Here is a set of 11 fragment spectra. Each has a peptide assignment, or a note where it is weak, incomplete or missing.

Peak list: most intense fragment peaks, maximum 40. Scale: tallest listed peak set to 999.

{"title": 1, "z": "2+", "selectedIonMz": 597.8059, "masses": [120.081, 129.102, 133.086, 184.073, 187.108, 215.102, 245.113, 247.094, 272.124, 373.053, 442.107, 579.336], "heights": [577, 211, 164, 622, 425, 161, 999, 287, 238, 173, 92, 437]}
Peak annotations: y2 at 245.113, imm. F at 120.081, a2 at 187.108, b3 at 272.124, b2 at 215.102
Proposed peptide: DVGLFLFGTPE (medium, 70%) or none of these (very low, 30%)

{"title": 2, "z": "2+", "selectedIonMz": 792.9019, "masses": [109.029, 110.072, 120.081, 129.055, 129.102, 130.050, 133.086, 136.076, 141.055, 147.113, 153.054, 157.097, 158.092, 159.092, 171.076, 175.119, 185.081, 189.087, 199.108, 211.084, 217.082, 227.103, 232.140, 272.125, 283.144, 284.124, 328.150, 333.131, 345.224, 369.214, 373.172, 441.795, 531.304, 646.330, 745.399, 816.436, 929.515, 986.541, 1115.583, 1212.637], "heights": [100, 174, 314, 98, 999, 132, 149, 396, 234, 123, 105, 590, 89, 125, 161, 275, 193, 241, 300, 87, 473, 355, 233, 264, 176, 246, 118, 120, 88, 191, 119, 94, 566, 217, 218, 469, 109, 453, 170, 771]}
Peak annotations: a2 at 129.102, y11 at 1212.637, b2 at 157.097, y4 at 531.304, int. DT at 217.082, y7 at 816.436, y9 at 986.541, int. PE at 227.103, int. TP at 199.108, y1 at 175.119, b3 at 272.125, int. PEG at 284.124, int. DT-CO at 189.087, y2 at 232.140, y6 at 745.399, y5 at 646.330, y10 at 1115.583, imm. W at 159.092, b4 at 373.172, int. TPE at 328.150, y8 at 929.515, y1-NH3 at 158.092, y3 at 345.224
Proposed peptide: GVDTPEGLAVDWIGR (high, 99%)
Modified residues: none | Formula: C70H109N19O23 | Theoretical neutral mass: 1583.7944 Da | Error: -3.2 ppm | Peptide ends: one end was not made by the enzyme | Order not fixed by the main ion series: G1-V2

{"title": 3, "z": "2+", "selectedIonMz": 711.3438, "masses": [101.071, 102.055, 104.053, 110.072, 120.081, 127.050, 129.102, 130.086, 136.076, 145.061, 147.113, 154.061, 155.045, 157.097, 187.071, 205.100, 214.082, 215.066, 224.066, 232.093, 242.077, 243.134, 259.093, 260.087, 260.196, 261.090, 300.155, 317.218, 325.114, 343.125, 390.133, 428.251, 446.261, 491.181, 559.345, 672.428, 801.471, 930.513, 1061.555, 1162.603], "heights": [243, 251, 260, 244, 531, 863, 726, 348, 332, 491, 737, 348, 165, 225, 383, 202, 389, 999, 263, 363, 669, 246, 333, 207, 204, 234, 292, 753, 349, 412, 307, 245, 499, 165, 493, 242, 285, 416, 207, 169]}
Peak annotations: y3 at 317.218, y1 at 147.113, y1-H2O at 129.102, b2-H2O at 242.077, y4 at 446.261, y5 at 559.345, a1 at 145.061, y8 at 930.513, b3-H2O at 343.125, int. EG at 187.071, a2 at 232.093, y1-NH3 at 130.086, int. EE at 259.093, int. MEE at 390.133, int. LEG at 300.155, y7 at 801.471, imm. M at 104.053, imm. E at 102.055, int. EI at 243.134, y4-H2O at 428.251, y6 at 672.428, int. ME at 261.090, b2 at 260.087, y9 at 1061.555, y2 at 260.196, y10 at 1162.603, int. TMEE at 491.181
Proposed peptide: [Carbamidomethyl]-DSTMEEILEGLK (low, 55%) or D[Carbamidomethyl]STMEEILEGLK (very low, 15%) or none of these (very low, 30%)
The doubt is over which residue is modified.

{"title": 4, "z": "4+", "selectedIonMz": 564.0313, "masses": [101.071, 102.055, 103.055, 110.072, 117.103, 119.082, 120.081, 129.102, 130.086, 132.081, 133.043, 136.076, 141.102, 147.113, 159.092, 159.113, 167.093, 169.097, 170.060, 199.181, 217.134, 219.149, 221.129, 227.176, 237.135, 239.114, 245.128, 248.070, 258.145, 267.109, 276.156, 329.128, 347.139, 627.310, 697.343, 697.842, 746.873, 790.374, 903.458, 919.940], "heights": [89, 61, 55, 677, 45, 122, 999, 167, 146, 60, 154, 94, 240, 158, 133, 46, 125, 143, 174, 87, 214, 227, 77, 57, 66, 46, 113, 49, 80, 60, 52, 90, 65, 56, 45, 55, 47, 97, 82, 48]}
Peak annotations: imm. F at 120.081, imm. H at 110.072, a2 at 141.102, int. PF-CO at 217.134, y1-H2O at 129.102, y1 at 147.113, imm. C(cam) at 133.043, y1-NH3 at 130.086, b2 at 169.097, int. PF at 245.128, int. VC[Carbamidomethyl]S-H2O at 329.128, y2-H2O at 258.145, int. VH at 237.135, int. VC[Carbamidomethyl]S at 347.139, imm. E at 102.055, int. HE at 267.109, y11^2+ isotope at 697.842, y2 at 276.156, int. C[Carbamidomethyl]S at 248.070, y15^2+ at 919.940, y12^2+ at 746.873, int. HE-CO at 239.114, y11^2+ at 697.343
Proposed peptide: APFVC[Carbamidomethyl]SVVHEGLHNH[Carbamidomethyl]HVEK (very low, 10%) or APFVC[Carbamidomethyl]SVVHEGLHNHH[Carbamidomethyl]VEK (very low, 10%) or APFVC[Carbamidomethyl]SVVHEGLH[Carbamidomethyl]NHHVEK (very low, 10%) or APFVC[Carbamidomethyl]SVVH[Carbamidomethyl]EGLHNHHVEK (very low, 5%) or none of these (medium, 65%)
The doubt is over which residue is modified.

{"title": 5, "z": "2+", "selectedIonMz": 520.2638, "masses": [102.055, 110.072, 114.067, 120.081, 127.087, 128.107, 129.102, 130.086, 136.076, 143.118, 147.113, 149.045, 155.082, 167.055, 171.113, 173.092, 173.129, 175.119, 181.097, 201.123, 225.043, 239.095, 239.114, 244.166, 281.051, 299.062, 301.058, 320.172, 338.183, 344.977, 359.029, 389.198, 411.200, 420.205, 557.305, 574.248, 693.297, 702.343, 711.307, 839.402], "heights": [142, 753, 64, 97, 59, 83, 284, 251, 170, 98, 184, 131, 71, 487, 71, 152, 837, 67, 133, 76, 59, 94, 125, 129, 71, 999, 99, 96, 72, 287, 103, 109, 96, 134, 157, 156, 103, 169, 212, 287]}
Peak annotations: a2 at 173.129, imm. H at 110.072, y7 at 839.402, y1-H2O at 129.102, y1-NH3 at 130.086, y1 at 147.113, y6 at 702.343, y7^2+ at 420.205, imm. F at 120.081, b3-H2O at 320.172, y7-H2O^2+ at 411.200, b2 at 201.123, b3 at 338.183
Proposed peptide: SIHTLFGDK and a sodium ion in place of a proton (+21.982 Da), position not fixed by the fragments (very low, 20%) or SLHTLFGDK, carrying a sodium ion in place of a proton (+21.982 Da) at an undetermined site (very low, 20%) or none of these (low, 60%)
These differ only by I and L, which have the same mass.

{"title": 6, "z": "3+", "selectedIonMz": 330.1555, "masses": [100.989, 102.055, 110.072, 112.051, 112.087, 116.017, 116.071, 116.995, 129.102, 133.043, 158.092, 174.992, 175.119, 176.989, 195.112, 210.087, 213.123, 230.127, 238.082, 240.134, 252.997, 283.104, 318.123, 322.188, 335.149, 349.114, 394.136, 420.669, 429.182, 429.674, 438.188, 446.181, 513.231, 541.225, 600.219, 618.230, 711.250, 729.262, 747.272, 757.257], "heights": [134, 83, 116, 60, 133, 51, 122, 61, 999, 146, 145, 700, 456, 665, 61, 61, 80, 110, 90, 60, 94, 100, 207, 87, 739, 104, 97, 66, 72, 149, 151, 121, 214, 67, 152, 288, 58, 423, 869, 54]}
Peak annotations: y6 at 747.272, y2 at 335.149, y1 at 175.119, y6-H2O at 729.262, y5 at 618.230, y2-NH3 at 318.123, y5-H2O at 600.219, y7^2+ at 438.188, y7-NH3^2+ at 429.674, imm. C(cam) at 133.043, y1-NH3 at 158.092, imm. R-NH3 at 112.087, y3-H2O at 446.181, imm. E at 102.055, y7-H2O^2+ at 429.182
Proposed peptide: IKEN[Ammonia-loss]GEC[Carbamidomethyl]R (medium, 75%) or none of these (very low, 25%)

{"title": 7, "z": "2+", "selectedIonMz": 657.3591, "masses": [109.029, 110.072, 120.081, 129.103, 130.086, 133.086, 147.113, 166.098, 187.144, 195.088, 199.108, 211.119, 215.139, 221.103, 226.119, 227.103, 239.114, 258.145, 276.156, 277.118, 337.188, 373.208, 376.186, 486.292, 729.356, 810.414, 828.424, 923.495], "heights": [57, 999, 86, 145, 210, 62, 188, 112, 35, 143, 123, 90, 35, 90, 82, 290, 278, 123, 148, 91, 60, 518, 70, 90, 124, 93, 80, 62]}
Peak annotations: imm. H at 110.072, y3 at 373.208, int. PQ[Deamidated] at 227.103, b2 at 239.114, y1-NH3 at 130.086, y1 at 147.113, y2 at 276.156, y1-H2O at 129.103, b6 at 729.356, y2-H2O at 258.145, int. PQ[Deamidated]-CO at 199.108, b7-H2O at 810.414, int. FE at 277.118, y4 at 486.292, b2-H2O at 221.103, a2 at 211.119, imm. F at 120.081, b7 at 828.424, int. FEV at 376.186, b8-H2O at 923.495, int. TI at 215.139, int. TI-CO at 187.144
Proposed peptide: HTTIFEVLPQ[Deamidated]K (high, 98%)
Modified residues: deamidation on Q10 | Formula: C61H96N14O18 | Theoretical neutral mass: 1312.7027 Da | Error: +0.7 ppm | Order not fixed by the main ion series: H1-T2, T3-E6

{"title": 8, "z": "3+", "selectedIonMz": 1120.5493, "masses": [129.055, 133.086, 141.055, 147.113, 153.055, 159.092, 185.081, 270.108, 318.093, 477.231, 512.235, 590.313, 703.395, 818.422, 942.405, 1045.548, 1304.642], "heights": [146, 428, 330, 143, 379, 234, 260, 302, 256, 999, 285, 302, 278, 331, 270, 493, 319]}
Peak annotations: y4 at 477.231, y9 at 1045.548, y7 at 818.422, y11 at 1304.642, int. PDG at 270.108, y5 at 590.313, int. PDGLE at 512.235, y6 at 703.395, int. SDD at 318.093, imm. W at 159.092, y1 at 147.113
Proposed peptide: LASGWGSITPDGLELSDDLQC[Carbamidomethyl]VNIDLLSNEK (low, 60%) or none of these (low, 40%)

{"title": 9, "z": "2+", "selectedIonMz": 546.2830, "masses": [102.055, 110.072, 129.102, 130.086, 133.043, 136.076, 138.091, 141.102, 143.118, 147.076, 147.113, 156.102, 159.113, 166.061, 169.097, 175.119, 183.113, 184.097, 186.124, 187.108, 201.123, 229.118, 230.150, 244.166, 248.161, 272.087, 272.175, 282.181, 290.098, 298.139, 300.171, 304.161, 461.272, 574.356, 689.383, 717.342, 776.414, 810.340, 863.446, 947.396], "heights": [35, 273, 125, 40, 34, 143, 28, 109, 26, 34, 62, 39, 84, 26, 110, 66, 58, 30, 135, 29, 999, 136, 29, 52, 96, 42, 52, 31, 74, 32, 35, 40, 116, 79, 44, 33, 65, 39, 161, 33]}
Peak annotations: a2 at 201.123, y7 at 863.446, b2 at 229.118, y1-H2O at 129.102, y3 at 461.272, y4 at 574.356, int. SSD at 290.098, y6 at 776.414, y1 at 147.113, y5 at 689.383, int. SSD-H2O at 272.087, y1-NH3 at 130.086, b3-H2O at 298.139
Proposed peptide: DLSSDIKE[Carbamidomethyl]K (low, 45%) or DLSSDIK[Carbamidomethyl]EK (very low, 25%) or none of these (very low, 30%)
The doubt is over which residue is modified.

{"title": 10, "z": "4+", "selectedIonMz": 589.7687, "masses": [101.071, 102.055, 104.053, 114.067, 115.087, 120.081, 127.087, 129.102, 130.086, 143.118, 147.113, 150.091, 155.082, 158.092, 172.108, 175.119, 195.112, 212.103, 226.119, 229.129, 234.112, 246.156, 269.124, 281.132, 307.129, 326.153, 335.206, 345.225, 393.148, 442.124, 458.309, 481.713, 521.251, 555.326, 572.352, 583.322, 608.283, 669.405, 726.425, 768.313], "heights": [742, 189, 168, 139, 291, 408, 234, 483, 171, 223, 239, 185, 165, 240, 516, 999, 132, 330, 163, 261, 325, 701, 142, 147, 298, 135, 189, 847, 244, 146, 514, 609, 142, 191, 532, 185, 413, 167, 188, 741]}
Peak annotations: y1 at 175.119, y2 at 246.156, imm. F at 120.081, y2-NH3 at 229.129, y1-NH3 at 158.092, imm. E at 102.055, y5^2+ at 326.153
Proposed peptide: KGN[Deamidated]LEREC[Carbamidomethyl]VEEIC[Carbamidomethyl]SFEEAR (low, 40%) or none of these (low, 60%)

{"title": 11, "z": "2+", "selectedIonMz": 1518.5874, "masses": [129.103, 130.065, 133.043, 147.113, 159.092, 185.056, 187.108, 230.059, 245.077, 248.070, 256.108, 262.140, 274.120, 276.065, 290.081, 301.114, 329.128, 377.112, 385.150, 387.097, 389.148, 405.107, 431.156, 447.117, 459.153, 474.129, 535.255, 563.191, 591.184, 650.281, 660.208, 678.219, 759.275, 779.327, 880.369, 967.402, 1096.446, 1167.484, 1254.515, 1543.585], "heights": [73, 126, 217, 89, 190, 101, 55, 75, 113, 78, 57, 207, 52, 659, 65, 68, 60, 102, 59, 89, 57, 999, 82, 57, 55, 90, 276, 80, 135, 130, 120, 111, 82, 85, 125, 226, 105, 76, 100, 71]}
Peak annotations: b3 at 405.107, b2 at 276.065, y4 at 535.255, y8 at 967.402, a1 at 133.043, y2 at 262.140, imm. W at 159.092, b4 at 591.184, y5 at 650.281, y7 at 880.369, b5-H2O at 660.208, int. DE at 245.077, b5 at 678.219, y9 at 1096.446, a3 at 377.112, y11 at 1254.515, y1 at 147.113, b3-H2O at 387.097, y6 at 779.327, b6-H2O at 759.275, int. DEW at 431.156, a4 at 563.191, a2 at 248.070, y10 at 1167.484, y1-H2O at 129.103, y13 at 1543.585, int. N[Deamidated]GQ at 301.114, int. EC[Carbamidomethyl] at 290.081, int. DC[Carbamidomethyl]I at 389.148, int. WS-H2O at 256.108, int. SV at 187.108, int. WS at 274.120
Proposed peptide: C[Carbamidomethyl]DEWSVSSN[Deamidated]GQIEC[Carbamidomethyl]ESAESTEDC[Carbamidomethyl]IDK (fairly high, 85%) or none of these (very low, 15%)
Modified residues: carbamidomethylation on C1, deamidation on N9, carbamidomethylation on C14 and carbamidomethylation on C23 | Formula: C119H182N32O55S3 | Theoretical neutral mass: 3035.1590 Da | Error: +0.4 ppm | Order not fixed by the main ion series: C1-D2, V6-E13, C14-E15, C23-I24

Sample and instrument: The sample under study is from Rattus norvegicus. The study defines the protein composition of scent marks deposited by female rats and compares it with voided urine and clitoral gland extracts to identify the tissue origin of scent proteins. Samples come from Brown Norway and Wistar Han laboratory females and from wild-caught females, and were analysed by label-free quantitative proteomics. Peptides were generated by digestion with trypsin.